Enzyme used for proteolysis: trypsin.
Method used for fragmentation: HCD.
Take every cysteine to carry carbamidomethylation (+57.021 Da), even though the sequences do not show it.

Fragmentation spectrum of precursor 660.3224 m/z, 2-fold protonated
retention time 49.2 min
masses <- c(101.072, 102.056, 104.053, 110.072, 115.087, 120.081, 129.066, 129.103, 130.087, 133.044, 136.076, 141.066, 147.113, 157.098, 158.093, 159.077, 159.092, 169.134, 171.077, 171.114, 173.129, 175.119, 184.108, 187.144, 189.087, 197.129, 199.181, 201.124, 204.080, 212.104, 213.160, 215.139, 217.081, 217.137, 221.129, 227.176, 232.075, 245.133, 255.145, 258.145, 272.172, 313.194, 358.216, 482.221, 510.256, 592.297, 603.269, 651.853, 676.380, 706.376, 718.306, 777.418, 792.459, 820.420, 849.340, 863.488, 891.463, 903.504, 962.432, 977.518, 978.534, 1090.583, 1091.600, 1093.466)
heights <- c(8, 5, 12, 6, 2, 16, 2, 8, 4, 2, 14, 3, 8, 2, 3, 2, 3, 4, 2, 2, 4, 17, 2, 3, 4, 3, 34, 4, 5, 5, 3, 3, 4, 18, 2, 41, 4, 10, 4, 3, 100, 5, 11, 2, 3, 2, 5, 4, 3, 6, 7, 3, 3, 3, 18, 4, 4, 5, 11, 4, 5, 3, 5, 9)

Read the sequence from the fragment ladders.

With m/z 660.3224 and charge 2+, the precursor has a neutral mass of 1318.630 Da.

y series, C-terminal end first, starting from the mass of water plus a proton (19.018):
y1 175.119: +156.101 = R
y2 272.172: +97.053 = P
y 603.269: +331.097 = an unread stretch
y 718.306: +115.037 = D
y 849.340: +131.034 = M
y 962.432: +113.092 = L/I
y 1093.466: +131.034 = M
Mass difference, last y ion to MH+: 226.17 = maybe L/I + L/I

b ions: N-terminus first, starting mass one proton (1.007):
b2 227.176: +226.169 = maybe L/I + L/I
b3 358.216: +131.040 = M

The steps fix (226.169 Da)MLMD(331.097 Da)PR, where a mass stands for residues that they leave open. L is written for L/I.

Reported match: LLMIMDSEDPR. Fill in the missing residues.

Gap 226.169 -> LL (226.168)
Gap 331.097 -> SED (331.102)
Whole peptide: calculated 1318.626 Da, measured 1318.630.

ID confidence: 0.99
Fragment ions:
ion	m/z
E immonium	102.056
M immonium	104.053
y1-NH3	158.093
y1	175.119
SE-CO internal	189.087
a2	199.181
SE internal	217.081
LM-CO internal	217.137
b2	227.176
LM internal	245.133
y2-NH3	255.145
y2	272.172
b3	358.216
y5	603.269
y6	718.306
y7	849.340
y8	962.432
y9	1093.466
Probably co-isolated: KSEITFNAQLEQSTEQK/3 at m/z 661.00, with y1 147.113, y5 592.297, b6 706.376, b7 820.420, b8 891.463